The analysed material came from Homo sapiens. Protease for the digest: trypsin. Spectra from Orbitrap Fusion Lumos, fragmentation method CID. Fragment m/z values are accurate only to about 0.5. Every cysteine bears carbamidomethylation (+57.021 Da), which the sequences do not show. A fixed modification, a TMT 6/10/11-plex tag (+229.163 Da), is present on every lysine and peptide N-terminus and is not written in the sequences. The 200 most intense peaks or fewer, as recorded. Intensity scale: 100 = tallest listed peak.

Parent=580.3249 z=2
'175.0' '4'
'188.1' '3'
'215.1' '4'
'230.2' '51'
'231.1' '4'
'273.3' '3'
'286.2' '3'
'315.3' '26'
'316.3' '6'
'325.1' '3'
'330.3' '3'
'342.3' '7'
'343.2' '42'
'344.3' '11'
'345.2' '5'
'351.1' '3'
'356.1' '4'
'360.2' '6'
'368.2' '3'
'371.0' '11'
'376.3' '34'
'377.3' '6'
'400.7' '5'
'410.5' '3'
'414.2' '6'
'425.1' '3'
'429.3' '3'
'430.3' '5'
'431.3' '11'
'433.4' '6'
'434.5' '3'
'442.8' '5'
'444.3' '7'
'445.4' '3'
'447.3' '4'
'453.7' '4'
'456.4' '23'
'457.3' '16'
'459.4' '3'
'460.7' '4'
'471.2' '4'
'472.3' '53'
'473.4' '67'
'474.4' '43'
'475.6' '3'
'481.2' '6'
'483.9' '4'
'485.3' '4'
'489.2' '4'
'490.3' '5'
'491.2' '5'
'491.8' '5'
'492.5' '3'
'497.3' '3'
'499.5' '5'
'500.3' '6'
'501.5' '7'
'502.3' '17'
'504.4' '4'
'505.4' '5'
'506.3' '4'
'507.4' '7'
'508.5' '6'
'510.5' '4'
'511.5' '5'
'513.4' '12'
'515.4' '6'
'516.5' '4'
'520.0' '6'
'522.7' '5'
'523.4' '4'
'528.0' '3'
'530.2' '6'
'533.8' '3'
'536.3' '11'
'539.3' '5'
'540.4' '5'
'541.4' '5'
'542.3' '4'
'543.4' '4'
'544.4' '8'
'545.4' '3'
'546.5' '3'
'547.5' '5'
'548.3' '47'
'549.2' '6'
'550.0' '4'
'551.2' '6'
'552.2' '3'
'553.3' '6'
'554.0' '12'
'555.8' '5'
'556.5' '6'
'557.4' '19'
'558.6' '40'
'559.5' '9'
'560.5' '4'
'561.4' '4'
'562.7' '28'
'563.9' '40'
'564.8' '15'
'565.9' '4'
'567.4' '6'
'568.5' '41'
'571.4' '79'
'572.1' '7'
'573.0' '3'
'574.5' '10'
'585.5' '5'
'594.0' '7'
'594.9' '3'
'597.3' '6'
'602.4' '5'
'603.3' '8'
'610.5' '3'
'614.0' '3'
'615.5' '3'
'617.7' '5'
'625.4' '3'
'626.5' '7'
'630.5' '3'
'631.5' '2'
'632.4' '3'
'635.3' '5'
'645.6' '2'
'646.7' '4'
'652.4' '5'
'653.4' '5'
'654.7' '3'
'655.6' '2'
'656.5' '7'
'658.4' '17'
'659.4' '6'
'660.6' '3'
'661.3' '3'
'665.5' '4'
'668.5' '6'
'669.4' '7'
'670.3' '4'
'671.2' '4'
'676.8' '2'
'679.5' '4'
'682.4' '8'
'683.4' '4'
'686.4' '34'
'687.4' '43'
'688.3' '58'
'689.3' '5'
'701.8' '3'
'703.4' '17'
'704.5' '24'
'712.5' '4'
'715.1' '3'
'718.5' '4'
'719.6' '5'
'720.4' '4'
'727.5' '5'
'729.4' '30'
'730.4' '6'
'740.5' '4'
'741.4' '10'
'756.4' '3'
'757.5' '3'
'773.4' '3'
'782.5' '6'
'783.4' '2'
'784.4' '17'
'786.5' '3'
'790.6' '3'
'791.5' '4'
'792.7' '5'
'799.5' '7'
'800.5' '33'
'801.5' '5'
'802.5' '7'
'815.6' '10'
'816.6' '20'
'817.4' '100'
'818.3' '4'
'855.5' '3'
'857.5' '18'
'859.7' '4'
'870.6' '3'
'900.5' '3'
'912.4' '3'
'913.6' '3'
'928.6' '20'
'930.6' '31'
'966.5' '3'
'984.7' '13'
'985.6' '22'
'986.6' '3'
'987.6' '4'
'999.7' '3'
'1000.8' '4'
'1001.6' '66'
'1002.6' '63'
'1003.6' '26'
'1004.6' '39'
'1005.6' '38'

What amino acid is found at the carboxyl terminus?
R, that is, arginine.

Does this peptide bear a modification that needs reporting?
No, none to report.

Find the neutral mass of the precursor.
The neutral mass is 1158.635 Da, from (m/z − 1.00728) × 2.

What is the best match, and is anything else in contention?
LEWAAGAGR
Match probability: 0.99

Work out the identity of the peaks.
315.3: a1 | 343.2: b1 | 360.2: y4 | 431.3: y5 | 444.3: a2 | 472.3: b2 | 502.3: y6 | 571.4: precursor-H2O^2 | 658.4: b3 | 659.4: b3 13C | 688.3: y7 | 689.3: y7 13C | 729.4: b4 | 730.4: b4 13C | 800.5: b5 | 801.5: b5 13C | 817.4: y8 | 818.3: y8 13C | 857.5: b6 | 928.6: b7 | 985.6: b8 | 986.6: b8 13C

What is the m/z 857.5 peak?
The peak at m/z 857.5 is assigned to b6, which represents the first 6 residues (LEWAAG), charge 1+.

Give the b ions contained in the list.
b1, b2, b3, b4, b5, b6, b7 and b8.

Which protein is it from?
Serine/threonine-protein kinase 11-interacting protein (STK11IP, Q8N1F8), residues 878 to 886.

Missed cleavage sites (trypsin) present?
Missed cleavages: none.